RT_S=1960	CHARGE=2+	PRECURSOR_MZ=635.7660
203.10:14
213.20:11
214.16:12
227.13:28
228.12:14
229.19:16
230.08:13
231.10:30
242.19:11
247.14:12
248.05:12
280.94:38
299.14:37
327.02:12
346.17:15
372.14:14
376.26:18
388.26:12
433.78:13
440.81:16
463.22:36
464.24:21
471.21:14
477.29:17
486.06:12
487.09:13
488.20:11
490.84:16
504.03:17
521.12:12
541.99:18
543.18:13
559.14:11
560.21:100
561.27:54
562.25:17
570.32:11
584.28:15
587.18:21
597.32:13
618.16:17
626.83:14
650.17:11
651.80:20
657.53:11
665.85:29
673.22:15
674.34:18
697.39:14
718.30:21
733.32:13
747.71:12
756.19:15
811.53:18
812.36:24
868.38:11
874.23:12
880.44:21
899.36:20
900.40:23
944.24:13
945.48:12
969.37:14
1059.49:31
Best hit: YYFM[Oxidation]EMNTR (good, 85%)
Bonds covered: 3 of 8
Observed mass: 1269.517 Da
Assigned peaks:
299.14  a2
626.83  precursor-H2O^2+
944.24  y7
327.02  b2
521.12  y4
650.17  y5

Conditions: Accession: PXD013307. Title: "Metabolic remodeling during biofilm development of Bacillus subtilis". The material is from Bacillus subtilis subsp. subtilis NCIB 3610 = ATCC 6051 = DSM 10. Experimental condition: strain: NCIB 3610; material: pellicle biofilm cells; time: 32 h. Protein cleavage by trypsin. Fragmented by HCD. Fragment m/z values are accurate only to about 0.5.